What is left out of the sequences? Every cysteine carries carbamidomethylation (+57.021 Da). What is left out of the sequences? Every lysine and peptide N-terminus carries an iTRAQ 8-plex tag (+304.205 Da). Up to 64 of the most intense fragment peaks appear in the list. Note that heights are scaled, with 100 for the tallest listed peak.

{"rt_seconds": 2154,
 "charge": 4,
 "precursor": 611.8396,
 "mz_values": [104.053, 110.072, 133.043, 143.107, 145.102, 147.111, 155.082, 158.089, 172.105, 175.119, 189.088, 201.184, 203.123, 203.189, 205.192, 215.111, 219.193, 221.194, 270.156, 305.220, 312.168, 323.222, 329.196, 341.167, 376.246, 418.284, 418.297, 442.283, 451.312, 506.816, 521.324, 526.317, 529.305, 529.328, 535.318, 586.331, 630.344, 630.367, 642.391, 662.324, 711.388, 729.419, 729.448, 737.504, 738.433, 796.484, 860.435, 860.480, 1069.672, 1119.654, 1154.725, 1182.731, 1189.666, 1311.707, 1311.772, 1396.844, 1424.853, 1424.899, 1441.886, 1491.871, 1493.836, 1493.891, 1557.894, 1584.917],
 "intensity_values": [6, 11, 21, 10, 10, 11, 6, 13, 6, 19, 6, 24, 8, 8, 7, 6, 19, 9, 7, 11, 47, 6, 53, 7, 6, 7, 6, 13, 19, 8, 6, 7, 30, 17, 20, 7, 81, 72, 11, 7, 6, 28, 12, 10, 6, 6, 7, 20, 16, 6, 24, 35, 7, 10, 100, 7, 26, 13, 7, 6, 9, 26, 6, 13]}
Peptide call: KTSSGLELCMVTSIPGR (prob. 99%)
Mods: only the fixed ones
Precursor mass error: -3.9 ppm
Share of listed intensity explained: 53%
Neutral mass: 2443.329 Da
Order not fixed by the main ion series: T2-S4, P15-G16
Ion assignments:
ion	m/z
y1 +R	175.119
y3 +PG	329.196
y4 +I	442.283
y5 +S	529.305
y6 +T	630.367
y7 +V	729.419
y8 +M	860.480
b1 +K	737.504
b4^2 +TSS	506.816
b5^2 +G	535.318
b6 +L	1182.731
b7 +E	1311.772
b8 +L	1424.853
b9 +C	1584.917
y1-NH3	158.089
y2-NH3	215.111
y3-NH3	312.168
b5-H2O^2	526.317
int(PG)	155.082
int(TS)	189.088
immonium M	104.053
immonium C(cam)	133.043

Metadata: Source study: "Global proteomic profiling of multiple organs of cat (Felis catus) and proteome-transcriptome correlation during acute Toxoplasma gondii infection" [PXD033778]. Sample from Felis catus. The sample: time: 7 days post-infection. The proteins underwent trypsin digestion. Acquisition instrument: TripleTOF 5600.